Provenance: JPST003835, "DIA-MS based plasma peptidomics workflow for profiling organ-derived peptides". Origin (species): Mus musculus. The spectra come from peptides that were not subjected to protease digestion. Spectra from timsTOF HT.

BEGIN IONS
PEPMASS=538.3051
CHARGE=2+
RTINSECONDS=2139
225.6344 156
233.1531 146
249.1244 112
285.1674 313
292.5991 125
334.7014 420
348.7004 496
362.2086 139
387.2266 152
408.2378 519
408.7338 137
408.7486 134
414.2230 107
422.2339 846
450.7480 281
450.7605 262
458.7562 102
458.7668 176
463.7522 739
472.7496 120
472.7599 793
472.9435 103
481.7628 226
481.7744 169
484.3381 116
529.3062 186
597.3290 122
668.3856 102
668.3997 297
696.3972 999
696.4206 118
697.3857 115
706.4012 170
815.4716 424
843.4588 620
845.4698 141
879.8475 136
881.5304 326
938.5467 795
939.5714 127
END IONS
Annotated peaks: {"233.1531": "y2", "881.5304": "y7", "938.5467": "y8", "225.6344": "b4^2+", "597.3290": "b5", "696.3972": "b6", "348.7004": "b6^2+", "843.4588": "b7", "422.2339": "b7^2+", "472.7599": "b8^2+", "362.2086": "y3-H2O", "463.7522": "b8-H2O^2+", "668.3997": "a6", "815.4716": "a7", "529.3062": "parent-H2O^2+", "249.1244": "FT internal"}
Best candidate: HGVRFVFTL
P(correct): 99%
Mods: none | Calculated mass: 1074.5974 Da | Precursor error: -1.7 ppm | Matched intensity: 62% | Bond coverage: 7 of 8 | Stretches of unproven order: V3-R4